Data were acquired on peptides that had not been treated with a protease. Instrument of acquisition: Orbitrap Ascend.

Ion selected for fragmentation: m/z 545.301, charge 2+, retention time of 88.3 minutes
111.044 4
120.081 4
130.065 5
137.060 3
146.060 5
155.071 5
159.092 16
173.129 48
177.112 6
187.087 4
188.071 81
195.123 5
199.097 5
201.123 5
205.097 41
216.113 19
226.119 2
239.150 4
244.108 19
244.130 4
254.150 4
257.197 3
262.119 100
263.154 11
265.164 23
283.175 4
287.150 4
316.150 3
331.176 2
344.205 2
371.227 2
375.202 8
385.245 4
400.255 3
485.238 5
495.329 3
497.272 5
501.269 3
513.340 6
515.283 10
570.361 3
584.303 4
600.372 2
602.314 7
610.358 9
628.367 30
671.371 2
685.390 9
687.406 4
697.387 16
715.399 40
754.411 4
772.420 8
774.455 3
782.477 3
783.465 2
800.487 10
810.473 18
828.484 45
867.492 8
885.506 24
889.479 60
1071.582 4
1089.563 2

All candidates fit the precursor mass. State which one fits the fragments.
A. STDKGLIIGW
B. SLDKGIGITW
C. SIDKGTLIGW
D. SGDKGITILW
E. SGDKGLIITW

C (SIDKGTLIGW).

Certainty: 0.99
Peak assignments: 159.09 imm(W) | 173.13 a2 | 187.09 y1-H2O | 201.12 b2 | 205.10 y1 | 244.11 y2-H2O | 244.13 int DK | 262.12 y2 | 316.15 b3 | 375.20 y3 | 385.25 int GTLI | 400.26 int KGTL | 501.27 b5 | 584.30 b6-H2O | 602.31 b6 | 687.41 a7 | 697.39 b7-H2O | 715.40 b7 | 774.46 y7 | 800.49 a8 | 810.47 b8-H2O | 828.48 b8 | 867.49 b9-H2O | 885.51 b9 | 889.48 y8